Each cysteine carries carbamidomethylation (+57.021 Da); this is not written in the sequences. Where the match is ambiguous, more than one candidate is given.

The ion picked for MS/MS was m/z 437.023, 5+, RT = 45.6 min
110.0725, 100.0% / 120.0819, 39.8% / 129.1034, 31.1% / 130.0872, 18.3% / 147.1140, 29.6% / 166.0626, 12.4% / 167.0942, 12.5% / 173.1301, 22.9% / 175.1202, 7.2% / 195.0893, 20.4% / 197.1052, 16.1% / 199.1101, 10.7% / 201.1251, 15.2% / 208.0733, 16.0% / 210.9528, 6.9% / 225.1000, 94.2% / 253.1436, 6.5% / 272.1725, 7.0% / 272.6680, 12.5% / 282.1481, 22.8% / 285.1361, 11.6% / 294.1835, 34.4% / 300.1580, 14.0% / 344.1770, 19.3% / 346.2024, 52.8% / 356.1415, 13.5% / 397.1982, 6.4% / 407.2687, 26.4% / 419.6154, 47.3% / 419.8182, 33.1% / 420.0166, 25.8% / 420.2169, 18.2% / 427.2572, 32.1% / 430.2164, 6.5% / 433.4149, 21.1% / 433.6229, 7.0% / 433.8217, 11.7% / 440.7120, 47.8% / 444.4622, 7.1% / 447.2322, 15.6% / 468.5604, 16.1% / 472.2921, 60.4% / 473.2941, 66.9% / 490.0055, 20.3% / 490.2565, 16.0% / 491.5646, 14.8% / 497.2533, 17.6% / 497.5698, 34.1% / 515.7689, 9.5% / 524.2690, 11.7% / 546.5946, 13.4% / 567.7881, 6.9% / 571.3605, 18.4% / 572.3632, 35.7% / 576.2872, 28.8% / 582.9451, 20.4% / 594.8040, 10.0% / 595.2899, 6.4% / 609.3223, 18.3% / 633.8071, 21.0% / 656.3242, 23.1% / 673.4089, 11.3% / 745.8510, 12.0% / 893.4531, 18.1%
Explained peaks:
y1 +K: 147.1140
y2 +F: 294.1835
y3 +L: 407.2687
y4(2+) +H: 272.6680
y5(2+) +F: 346.2024
y7 +SD: 893.4531
y7(2+): 447.2322
y8(2+) +H: 515.7689
y8(3+): 344.1770
y10(2+) +TG: 594.8040
y14(3+): 524.2690
y16(3+) +VR: 609.3223
y18(5+) +HM: 419.6154
b2 +SH: 225.1000
b3 +M: 356.1415
b8(2+): 440.7120
b9(2+) +L: 497.2533
b11(2+) +TG: 576.2872
b12(3+) +H: 430.2164
b14(2+) +SD: 745.8510
b14(3+): 497.5698
b15(3+) +F: 546.5946
y1-H2O: 129.1034
y1-NH3: 130.0872
a2: 197.1052
precursor-H2O(5+): 433.4149
precursor-NH3(5+): 433.6229
int GH-CO: 167.0942
int GH: 195.0893
int FH: 285.1361
imm H: 110.0725
imm F: 120.0819
y18(5+)+i: 419.8182
y18(5+)+2i: 420.0166
y18(5+)+3i: 420.2169
precursor-NH3(5+)+i: 433.8217
Proposed peptide: SHMVRPGDLTGHSDFHLFK
How sure: 99%
Formula: C97H145N29O27S; Explained intensity: 64%; Bond coverage: 13 of 18; From protein: Eukaryotic translation initiation factor 4E type 2 (EIF4E2, O60573); Location: 99-117; Species: Homo sapiens; Order not shown by the fragments: V4-R5, P6-D8, T10-G11, S13-D14

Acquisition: Taxonomy: Homo sapiens. The technique used to fragment the peptides was HCD.